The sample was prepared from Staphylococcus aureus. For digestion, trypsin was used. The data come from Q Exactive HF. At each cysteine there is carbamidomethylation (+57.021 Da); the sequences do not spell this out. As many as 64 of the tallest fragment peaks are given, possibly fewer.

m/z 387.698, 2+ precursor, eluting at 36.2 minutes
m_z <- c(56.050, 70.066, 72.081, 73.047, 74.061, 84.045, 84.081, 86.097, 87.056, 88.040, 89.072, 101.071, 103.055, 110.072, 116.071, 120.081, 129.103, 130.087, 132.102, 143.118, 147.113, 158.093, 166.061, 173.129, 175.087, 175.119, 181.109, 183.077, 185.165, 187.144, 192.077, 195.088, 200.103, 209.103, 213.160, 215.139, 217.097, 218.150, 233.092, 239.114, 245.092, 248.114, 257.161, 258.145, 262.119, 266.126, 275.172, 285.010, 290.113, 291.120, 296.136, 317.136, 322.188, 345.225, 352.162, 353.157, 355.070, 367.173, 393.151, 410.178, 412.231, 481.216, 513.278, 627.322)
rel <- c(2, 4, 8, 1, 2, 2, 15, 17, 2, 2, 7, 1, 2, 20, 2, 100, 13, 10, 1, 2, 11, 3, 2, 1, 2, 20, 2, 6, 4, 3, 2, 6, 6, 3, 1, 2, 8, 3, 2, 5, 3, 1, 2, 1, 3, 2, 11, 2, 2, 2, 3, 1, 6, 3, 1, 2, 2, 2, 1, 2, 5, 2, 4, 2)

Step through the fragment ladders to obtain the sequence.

The precursor sits at m/z 387.698 with charge 2+, so the neutral mass is 773.381 Da.

Starting from water plus a proton (19.018), the y series reads from the C-terminus:
y1 147.113: +128.095 = K
y2 218.150: +71.037 = A
y3 275.172: +57.022 = G
y4 412.231: +137.059 = H
y5 513.278: +101.047 = T
y6 627.322: +114.044 = N
Interval from the last y ion to the full peptide (MH+): 147.07 = F

So the match is FNTHGAK, and its mass works out to 773.382 Da.

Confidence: 0.99
Assigned peaks: 147.11 [y1+] | 218.15 [y2+] | 275.17 [y3+] | 412.23 [y4+] | 513.28 [y5+] | 627.32 [y6+] | 262.12 [b2+] | 129.10 [y1-H2O+] | 130.09 [y1-NH3+] | 257.16 [y3-H2O+] | 258.15 [y3-NH3+] | 245.09 [b2-NH3+] | 195.09 [internal HG] | 239.11 [internal TH] | 266.13 [internal HGA] | 296.14 [internal THG] | 353.16 [internal NTH] | 367.17 [internal THGA] | 410.18 [internal NTHG] | 74.06 [Imm-T] | 84.08 [Imm-K-NH3] | 87.06 [Imm-N] | 110.07 [Imm-H] | 120.08 [Imm-F]